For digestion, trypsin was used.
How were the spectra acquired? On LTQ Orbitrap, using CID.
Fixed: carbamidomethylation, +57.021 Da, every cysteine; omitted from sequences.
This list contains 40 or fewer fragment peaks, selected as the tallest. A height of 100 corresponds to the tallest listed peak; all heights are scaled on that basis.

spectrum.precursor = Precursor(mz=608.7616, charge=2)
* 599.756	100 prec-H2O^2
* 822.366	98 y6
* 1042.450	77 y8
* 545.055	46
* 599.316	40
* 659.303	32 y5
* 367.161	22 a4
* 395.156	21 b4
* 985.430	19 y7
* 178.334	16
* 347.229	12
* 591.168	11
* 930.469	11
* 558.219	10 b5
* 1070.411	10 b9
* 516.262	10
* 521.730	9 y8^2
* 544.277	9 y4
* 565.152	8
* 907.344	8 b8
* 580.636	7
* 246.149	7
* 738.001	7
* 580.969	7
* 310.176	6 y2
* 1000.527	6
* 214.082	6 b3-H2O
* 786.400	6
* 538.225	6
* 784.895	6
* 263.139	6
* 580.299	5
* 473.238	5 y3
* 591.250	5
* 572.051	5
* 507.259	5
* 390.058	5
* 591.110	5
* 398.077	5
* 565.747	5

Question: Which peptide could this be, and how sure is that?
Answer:
#1 SSGYYDAYYK (prob. 99%)